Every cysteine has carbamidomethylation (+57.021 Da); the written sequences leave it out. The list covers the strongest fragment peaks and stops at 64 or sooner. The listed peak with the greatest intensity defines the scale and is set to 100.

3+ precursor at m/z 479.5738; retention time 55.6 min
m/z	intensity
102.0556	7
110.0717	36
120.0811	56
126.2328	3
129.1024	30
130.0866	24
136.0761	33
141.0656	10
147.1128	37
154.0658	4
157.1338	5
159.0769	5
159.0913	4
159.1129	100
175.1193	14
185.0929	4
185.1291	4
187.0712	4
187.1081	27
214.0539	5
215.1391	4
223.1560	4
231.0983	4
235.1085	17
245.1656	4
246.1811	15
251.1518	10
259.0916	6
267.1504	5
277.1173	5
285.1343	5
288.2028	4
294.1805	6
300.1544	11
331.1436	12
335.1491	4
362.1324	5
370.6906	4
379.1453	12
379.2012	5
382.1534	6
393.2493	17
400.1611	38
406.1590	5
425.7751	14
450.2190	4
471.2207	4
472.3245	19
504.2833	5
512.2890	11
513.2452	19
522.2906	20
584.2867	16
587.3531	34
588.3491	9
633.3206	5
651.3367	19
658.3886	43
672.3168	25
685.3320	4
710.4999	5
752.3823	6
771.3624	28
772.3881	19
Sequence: DFHIATTEEFVK
Confidence in the match: 0.99
Other contenders: nothing close
Calculated mass: 1435.6983 Da | Precursor mass error: +0.9 ppm | Share of listed intensity explained: 41% | Backbone bonds with an ion: 9 of 11
Fragment annotation: 102.0556 [imm E] | 110.0717 [imm H] | 120.0811 [imm F] | 129.1024 [y1-H2O] | 130.0866 [y1-NH3] | 147.1128 [y1] | 235.1085 [a2] | 246.1811 [y2] | 382.1534 [b3-H2O] | 393.2493 [y3] | 400.1611 [b3] | 406.1590 [internal EEF] | 504.2833 [y4-H2O] | 513.2452 [b4] | 522.2906 [y4] | 584.2867 [b5] | 633.3206 [y5-H2O] | 651.3367 [y5] | 685.3320 [b6] | 752.3823 [y6]

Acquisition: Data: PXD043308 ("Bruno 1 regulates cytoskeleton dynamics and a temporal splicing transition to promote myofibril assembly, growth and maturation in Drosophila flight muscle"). Biological source: Drosophila melanogaster. Sample conditions: material: flight muscle. The protease here was trypsin. Acquired on Q Exactive HF with HCD.